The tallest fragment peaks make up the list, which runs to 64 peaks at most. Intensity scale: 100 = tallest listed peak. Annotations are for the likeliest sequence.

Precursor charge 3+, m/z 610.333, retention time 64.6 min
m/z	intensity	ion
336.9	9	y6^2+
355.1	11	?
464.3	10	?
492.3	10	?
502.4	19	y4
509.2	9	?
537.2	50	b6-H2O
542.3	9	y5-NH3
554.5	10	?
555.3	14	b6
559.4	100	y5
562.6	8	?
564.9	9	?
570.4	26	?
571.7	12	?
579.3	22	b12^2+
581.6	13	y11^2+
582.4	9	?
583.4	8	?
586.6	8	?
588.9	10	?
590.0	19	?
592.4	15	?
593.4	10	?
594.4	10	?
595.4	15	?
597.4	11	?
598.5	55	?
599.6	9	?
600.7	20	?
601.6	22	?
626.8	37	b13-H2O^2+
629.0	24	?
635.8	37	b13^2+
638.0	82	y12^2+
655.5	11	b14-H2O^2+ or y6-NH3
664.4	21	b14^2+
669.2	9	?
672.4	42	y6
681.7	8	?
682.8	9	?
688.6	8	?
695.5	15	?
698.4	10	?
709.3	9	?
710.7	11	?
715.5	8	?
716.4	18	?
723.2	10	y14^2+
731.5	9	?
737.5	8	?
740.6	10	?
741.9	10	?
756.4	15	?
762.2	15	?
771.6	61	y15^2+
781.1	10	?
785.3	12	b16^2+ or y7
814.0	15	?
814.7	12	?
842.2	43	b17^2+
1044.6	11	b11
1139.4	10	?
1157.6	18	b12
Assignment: ESAPGIIM[+15.9949]ATGIIGQNLK
Confidence: 0.99
Molecular formula: C79H137N21O26S; Calculated monoisotopic mass: 1827.9764 Da; Explained intensity: 52%; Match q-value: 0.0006; Observed mass: 1827.977 Da; Order not shown by the fragments: E1-A3, G5-I6, M8-G11, Q15-L17

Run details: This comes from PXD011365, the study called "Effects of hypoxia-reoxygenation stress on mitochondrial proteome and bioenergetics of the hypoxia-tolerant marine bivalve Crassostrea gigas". This sample is of Magallana gigas origin. Sample details: material: gill mitochondria. The digest was prepared with trypsin. Method used for fragmentation: CID. Expect fragment mass errors of up to 0.5 m/z.